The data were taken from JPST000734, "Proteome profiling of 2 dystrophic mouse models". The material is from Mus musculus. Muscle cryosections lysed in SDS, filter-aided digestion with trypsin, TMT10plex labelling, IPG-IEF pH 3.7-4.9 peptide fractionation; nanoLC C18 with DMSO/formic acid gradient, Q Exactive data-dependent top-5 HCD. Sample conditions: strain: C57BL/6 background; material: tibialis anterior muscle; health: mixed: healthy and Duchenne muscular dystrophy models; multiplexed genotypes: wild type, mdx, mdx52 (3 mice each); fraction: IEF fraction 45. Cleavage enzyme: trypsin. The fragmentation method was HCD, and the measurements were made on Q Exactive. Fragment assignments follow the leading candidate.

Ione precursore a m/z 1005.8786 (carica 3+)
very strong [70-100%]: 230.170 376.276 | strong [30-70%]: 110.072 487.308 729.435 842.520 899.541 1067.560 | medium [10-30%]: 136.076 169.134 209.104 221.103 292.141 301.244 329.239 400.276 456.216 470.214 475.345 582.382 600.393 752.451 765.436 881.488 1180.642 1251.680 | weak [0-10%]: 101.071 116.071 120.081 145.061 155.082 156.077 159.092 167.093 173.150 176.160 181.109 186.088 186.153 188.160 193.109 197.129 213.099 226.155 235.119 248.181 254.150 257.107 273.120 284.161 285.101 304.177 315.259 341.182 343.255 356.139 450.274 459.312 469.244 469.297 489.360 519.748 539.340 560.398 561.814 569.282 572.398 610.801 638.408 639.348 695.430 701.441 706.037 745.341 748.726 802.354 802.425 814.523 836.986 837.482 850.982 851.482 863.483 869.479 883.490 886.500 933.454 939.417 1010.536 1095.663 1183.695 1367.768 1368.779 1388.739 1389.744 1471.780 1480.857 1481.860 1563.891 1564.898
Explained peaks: 101.071 (imm(Q)), 110.072 (imm(H)), 136.076 (imm(Y)), 145.061 (SG internal), 155.082 (GP internal), 169.134 (PV-CO internal), 181.109 (HA-CO internal), 186.088 (GQ internal), 197.129 (PV internal), 209.104 (HA internal), 230.170 (tag ion), 254.150 (GPV internal), 257.107 (M[Oxidation]H-CO internal), 273.120 (SGQ internal), 284.161 (PVS internal), 285.101 (M[Oxidation]H internal), 301.244 (a1), 329.239 (b1), 341.182 (GPVS internal), 356.139 (M[Oxidation]HA internal), 376.276 (y1), 400.276 (b2), 459.312 (a3), 469.244 (PVSGQ internal), 469.297 (b3-H2O), 475.345 (y2), 487.308 (b3), 572.398 (a4), 582.382 (b4-H2O), 600.393 (b4), 638.408 (y3), 695.430 (y4), 701.441 (a5), 729.435 (b5), 752.451 (y5), 814.523 (a6), 842.520 (b6), 863.483 (y6-H2O), 881.488 (y6), 899.541 (b7), 1010.536 (y7), 1067.560 (y8), 1095.663 (b9), 1180.642 (y9), 1251.680 (y10), 1367.768 (b12), 1368.779 (b12 M+1), 1388.739 (y11), 1389.744 (y11 M+1), 1471.780 (y12-CH4SO), 1480.857 (b13), 1481.860 (b13 M+1), 1563.891 (b14-CH4SO), 1564.898 (b14-CH4SO M+1)
ID: [TMT6plex]-VASIEIGPVSGQIM[Oxidation]HAIGEEGGYVK[TMT6plex]
Match confidence: near certain, 99%
Mods: a TMT 6/10/11-plex tag on the N-terminus, oxidation on M14 and a TMT 6/10/11-plex tag on K25
Chemical formula: C128[13C]8H221N31[15N]2O41S
Mass error: -0.4 ppm
Matched intensity: 73%
Backbone bonds with an ion: 21 of 24
Taxon: Mus musculus
Order taken from the database: P8-V9, S10-Q12